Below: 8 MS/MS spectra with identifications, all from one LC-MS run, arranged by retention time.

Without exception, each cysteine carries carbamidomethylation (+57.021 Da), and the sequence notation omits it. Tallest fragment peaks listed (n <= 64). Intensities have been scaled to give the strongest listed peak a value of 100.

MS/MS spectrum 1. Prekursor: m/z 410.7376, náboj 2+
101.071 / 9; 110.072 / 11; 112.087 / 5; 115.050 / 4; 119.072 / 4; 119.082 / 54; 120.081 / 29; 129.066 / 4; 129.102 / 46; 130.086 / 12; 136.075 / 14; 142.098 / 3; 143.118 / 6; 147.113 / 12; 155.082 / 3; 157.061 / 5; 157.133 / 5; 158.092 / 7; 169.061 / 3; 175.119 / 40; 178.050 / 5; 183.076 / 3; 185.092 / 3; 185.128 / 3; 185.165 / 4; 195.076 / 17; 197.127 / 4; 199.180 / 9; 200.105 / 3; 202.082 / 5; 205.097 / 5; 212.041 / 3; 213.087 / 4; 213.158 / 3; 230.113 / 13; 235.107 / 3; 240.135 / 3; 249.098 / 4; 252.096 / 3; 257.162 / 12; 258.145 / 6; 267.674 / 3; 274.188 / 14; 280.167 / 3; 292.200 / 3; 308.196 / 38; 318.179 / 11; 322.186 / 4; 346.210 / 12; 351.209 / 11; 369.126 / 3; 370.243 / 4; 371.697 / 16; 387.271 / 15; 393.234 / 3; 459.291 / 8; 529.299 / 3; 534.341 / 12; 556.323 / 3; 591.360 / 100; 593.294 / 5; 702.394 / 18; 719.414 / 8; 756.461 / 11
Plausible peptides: {"TQGFLVR": 0.99}
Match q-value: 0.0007
Observed mass: 819.461 Da
Ion assignments: 101.071: immonium Q; 112.087: immonium R-17; 120.081: immonium F; 158.092: y1-17; 175.119: y1; 213.087: b2-17; 230.113: b2; 257.162: y2-17; 267.674: y4(2+); 274.188: y2; 318.179: int(GFL); 370.243: y3-17; 387.271: y3; 534.341: y4; 591.360: y5; 702.394: y6-17; 719.414: y6

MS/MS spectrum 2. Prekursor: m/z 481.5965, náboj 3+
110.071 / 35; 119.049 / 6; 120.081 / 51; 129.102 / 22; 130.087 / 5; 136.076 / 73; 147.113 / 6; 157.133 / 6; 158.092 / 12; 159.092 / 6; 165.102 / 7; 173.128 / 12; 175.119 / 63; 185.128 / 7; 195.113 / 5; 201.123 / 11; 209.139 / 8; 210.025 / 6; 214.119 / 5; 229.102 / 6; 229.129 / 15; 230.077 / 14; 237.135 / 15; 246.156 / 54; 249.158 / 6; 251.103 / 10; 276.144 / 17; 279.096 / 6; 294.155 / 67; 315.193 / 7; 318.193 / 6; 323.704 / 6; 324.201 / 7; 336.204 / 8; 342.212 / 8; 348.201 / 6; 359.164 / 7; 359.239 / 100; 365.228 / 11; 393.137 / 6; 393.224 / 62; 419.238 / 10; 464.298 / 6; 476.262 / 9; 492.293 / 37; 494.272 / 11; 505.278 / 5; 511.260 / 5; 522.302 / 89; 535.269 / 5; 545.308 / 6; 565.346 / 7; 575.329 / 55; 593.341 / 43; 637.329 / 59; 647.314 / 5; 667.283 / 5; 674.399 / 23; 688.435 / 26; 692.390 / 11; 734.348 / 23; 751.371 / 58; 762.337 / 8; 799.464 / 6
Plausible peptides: {"GVHVVTVNDYLAR": 0.99}
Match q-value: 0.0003
Observed mass: 1441.768 Da
Ion assignments: 110.071: immonium H; 129.102: a2; 136.076: immonium Y; 157.133: int(LA-28); 158.092: y1-17; 173.128: int(VT-28); 175.119: y1; 185.128: int(LA); 201.123: int(VT); 209.139: int(VH-28); 214.119: int(VN); 229.129: y2-17; 230.077: int(ND); 237.135: int(VH); 246.156: y2; 251.103: int(DY-28); 276.144: b3-18; 279.096: int(DY); 294.155: b3; 336.204: int(VHV); 342.212: y3-17; 359.239: y3; 365.228: a4; 393.137: int(NDY); 393.224: b4; 464.298: a5; 492.293: b5; 505.278: y4-17; 522.302: y4; 565.346: a6; 575.329: b6-18; 593.341: b6; 637.329: y5; 674.399: b7-18; 734.348: y6-17; 751.371: y6

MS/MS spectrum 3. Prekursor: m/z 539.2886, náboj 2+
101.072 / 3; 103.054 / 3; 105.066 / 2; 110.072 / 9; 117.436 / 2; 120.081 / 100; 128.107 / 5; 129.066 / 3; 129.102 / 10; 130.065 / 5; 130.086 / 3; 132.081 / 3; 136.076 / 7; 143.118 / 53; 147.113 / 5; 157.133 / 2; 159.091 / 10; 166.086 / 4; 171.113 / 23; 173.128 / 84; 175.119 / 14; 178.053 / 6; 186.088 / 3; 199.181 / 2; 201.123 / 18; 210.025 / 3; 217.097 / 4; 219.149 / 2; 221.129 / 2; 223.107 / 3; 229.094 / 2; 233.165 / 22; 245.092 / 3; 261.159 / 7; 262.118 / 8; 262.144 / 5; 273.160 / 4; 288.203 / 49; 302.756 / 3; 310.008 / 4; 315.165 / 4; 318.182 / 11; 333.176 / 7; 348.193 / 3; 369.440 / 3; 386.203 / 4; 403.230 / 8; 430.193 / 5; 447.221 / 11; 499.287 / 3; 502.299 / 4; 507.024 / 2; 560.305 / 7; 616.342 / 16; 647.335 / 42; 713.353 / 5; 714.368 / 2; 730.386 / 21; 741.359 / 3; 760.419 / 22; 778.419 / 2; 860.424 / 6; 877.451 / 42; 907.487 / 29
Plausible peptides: {"SIFNNVDIR": 0.99}
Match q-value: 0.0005
Observed mass: 1076.563 Da
Ion assignments: 120.081: immonium F; 173.128: a2; 175.119: y1; 201.123: b2; 229.094: int(NN); 233.165: int(IF-28); 261.159: int(IF); 262.118: int(FN); 288.203: y2; 348.193: b3; 386.203: y3-17; 403.230: y3; 502.299: y4; 616.342: y5; 713.353: y6-17; 730.386: y6; 860.424: y7-17; 877.451: y7

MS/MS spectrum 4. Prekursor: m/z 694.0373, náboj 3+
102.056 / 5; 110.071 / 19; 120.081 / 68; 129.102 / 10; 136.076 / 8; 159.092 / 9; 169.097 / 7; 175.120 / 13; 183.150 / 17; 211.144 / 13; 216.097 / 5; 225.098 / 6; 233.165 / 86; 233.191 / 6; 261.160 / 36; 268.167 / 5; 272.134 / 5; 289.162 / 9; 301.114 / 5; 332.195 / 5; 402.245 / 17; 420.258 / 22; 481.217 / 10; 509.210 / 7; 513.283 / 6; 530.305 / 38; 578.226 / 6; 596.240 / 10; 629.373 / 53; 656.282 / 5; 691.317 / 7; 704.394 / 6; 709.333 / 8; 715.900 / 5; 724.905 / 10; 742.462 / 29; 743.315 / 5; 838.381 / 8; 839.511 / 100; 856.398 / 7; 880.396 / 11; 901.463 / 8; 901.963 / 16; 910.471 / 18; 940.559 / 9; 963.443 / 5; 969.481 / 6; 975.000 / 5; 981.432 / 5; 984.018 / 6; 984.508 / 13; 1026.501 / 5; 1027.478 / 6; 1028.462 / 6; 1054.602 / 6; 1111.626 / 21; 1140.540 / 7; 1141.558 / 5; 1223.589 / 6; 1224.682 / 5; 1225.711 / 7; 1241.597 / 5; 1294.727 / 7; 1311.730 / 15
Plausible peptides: {"IFADNAHSIGNTPLVQINR": 0.99}
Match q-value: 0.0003
Observed mass: 2079.090 Da
Ion assignments: 110.071: immonium H; 120.081: immonium F; 175.120: y1; 183.150: int(PL-28); 211.144: int(PL); 216.097: int(NT); 225.098: int(HS); 233.165: a2; 261.160: b2; 272.134: y2-17; 289.162: y2; 301.114: int(ADN); 332.195: b3; 402.245: y3; 420.258: y7(2+); 513.283: y4-17; 530.305: y4; 629.373: y5; 715.900: y13-18(2+); 724.905: y13(2+); 742.462: y6; 838.381: b8-18; 839.511: y7; 856.398: b8; 901.463: y17-18(2+); 901.963: y17-17(2+); 910.471: y17(2+); 940.559: y8; 969.481: b9; 975.000: y18-18(2+); 984.018: y18(2+); 1026.501: b10; 1054.602: y9; 1111.626: y10; 1140.540: b11; 1223.589: b12-18; 1241.597: b12; 1294.727: y12-17; 1311.730: y12

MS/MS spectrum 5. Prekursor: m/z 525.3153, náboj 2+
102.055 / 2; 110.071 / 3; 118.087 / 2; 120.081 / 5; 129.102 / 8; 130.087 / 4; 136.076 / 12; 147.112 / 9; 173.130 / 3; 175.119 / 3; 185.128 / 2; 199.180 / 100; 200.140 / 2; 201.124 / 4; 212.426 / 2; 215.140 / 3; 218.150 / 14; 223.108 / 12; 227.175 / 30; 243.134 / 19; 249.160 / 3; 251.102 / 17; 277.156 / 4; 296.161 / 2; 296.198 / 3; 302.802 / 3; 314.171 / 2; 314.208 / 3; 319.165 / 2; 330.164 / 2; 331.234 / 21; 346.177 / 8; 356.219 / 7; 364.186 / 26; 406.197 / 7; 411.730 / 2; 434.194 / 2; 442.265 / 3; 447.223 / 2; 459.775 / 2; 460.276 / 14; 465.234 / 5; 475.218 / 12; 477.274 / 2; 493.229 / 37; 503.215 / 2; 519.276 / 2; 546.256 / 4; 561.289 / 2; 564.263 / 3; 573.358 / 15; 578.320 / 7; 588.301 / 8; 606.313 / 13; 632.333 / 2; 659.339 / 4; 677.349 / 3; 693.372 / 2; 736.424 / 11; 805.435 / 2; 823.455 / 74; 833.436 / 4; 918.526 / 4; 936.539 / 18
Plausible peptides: {"ILSYLEIAK": 0.99}
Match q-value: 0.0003
Observed mass: 1048.616 Da
Ion assignments: 102.055: immonium E; 129.102: y1-18; 130.087: y1-17; 136.076: immonium Y; 147.112: y1; 185.128: int(IA); 199.180: a2; 200.140: y2-18; 201.124: y2-17; 215.140: int(LE-28); 218.150: y2; 223.108: int(SY-28); 227.175: b2; 243.134: int(LE); 249.160: int(YL-28); 251.102: int(SY); 277.156: int(YL); 296.161: int(EIA-18); 296.198: b3-18; 314.171: int(EIA); 314.208: b3; 331.234: y3; 346.177: int(LSY-18); 356.219: int(LEI); 364.186: int(LSY); 406.197: int(YLE); 442.265: y4-18; 460.276: y4; 477.274: b4; 493.229: int(SYLE); 573.358: y5; 736.424: y6; 823.455: y7; 918.526: y8-18; 936.539: y8

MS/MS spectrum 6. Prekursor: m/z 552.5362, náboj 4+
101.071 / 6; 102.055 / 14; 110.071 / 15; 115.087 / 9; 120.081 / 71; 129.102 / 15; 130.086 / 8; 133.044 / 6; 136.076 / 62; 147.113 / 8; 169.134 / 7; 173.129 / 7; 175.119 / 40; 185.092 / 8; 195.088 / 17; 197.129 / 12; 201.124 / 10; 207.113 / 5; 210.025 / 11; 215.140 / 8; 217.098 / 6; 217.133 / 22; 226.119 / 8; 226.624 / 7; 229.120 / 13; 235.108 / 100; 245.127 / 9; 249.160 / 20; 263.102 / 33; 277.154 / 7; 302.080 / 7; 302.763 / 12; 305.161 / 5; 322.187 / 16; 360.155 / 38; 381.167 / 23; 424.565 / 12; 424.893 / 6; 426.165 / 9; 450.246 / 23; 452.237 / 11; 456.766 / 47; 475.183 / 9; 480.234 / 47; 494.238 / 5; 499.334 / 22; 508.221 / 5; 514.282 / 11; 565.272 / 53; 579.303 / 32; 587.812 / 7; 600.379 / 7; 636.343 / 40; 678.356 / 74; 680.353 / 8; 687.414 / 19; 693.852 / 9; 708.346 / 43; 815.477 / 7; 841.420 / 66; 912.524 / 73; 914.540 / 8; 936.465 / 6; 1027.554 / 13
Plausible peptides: {"HGWVVEIDPFDPQSTPVKR": 0.99}
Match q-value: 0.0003
Observed mass: 2206.116 Da
Ion assignments: 101.071: immonium Q; 102.055: immonium E; 110.071: immonium H; 120.081: immonium F; 169.134: int(PV-28); 175.119: y1; 195.088: b2; 197.129: int(PV); 201.124: int(VE-28); 217.133: int(PF-28); 226.119: int(PQ); 229.120: int(VE); 235.108: int(FD-28); 245.127: int(PF); 263.102: int(FD); 360.155: int(DPF); 381.167: b3; 424.565: y11(3+); 452.237: a4; 456.766: y8(2+); 475.183: int(DPFD); 480.234: b4; 499.334: y4; 514.282: y9(2+); 579.303: b5; 587.812: y10(2+); 600.379: y5; 636.343: y11(2+); 680.353: a6; 687.414: y6; 693.852: y12(2+); 708.346: b6; 815.477: y7; 912.524: y8; 936.465: b8; 1027.554: y9

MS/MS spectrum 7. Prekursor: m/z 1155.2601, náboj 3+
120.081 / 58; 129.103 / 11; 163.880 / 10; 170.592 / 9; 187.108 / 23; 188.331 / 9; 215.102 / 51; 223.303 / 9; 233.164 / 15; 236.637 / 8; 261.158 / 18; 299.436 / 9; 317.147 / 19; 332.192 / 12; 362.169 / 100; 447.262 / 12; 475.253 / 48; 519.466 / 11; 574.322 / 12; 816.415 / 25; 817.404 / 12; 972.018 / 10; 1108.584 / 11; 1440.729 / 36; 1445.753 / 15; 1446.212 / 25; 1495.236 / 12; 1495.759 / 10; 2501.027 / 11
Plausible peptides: {"DVFIVGADITEFVDNFKLPDAELVAGNLEANK": 0.90}
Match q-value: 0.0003
Observed mass: 3462.758 Da
Ion assignments: 120.081: immonium F; 129.103: y1-18; 187.108: a2; 215.102: b2; 261.158: y2; 332.192: y3; 362.169: b3; 447.262: a4; 475.253: b4; 574.322: b5; 816.415: y8; 817.404: b8; 972.018: y18(2+); 1440.729: y14; 1495.236: y28(2+)

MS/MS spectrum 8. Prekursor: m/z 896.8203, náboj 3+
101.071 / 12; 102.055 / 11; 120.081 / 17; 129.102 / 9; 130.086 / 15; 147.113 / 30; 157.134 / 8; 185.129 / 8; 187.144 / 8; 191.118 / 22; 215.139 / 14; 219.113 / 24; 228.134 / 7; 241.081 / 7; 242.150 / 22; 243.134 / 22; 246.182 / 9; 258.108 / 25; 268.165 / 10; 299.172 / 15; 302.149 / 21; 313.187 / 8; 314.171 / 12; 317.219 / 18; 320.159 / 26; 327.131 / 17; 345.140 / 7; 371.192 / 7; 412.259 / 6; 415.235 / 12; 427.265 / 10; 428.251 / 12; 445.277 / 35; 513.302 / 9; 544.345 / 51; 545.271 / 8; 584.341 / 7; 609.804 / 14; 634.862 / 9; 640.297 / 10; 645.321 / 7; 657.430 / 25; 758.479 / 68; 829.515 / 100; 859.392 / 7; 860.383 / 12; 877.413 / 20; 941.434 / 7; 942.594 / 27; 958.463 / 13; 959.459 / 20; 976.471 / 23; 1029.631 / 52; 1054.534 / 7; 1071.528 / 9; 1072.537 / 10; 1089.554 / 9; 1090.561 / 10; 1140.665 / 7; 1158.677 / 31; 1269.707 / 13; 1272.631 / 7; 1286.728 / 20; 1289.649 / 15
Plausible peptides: {"AFTLNSNEVLEALQESLATIVQAVK": 0.99}
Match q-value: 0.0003
Observed mass: 2687.439 Da
Ion assignments: 101.071: immonium Q; 102.055: immonium E; 120.081: immonium F; 129.102: y1-18; 130.086: y1-17; 147.113: y1; 157.134: int(AL-28); 185.129: int(AL); 187.144: int(TL-28); 191.118: a2; 215.139: int(TL); 219.113: b2; 228.134: int(LN); 242.150: int(LQ); 243.134: int(LE); 246.182: y2; 258.108: int(QE); 299.172: int(VQA); 302.149: b3-18; 313.187: int(ALQ); 314.171: int(LEA); 317.219: y3; 320.159: b3; 327.131: int(QES-18); 345.140: int(QES); 371.192: int(LQE); 412.259: int(IVQA); 415.235: b4-18; 427.265: y4-18; 428.251: y4-17; 445.277: y4; 544.345: y5; 634.862: y12-18(2+); 657.430: y6; 758.479: y7; 829.515: y8; 859.392: b8-18; 860.383: b8-17; 877.413: b8; 942.594: y9; 958.463: b9-18; 959.459: b9-17; 976.471: b9; 1029.631: y10; 1072.537: b10-17; 1089.554: b10; 1090.561: b10 M+1; 1140.665: y11-18; 1158.677: y11; 1269.707: y12-17; 1286.728: y12; 1289.649: b12

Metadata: Proteins were cut into peptides with trypsin.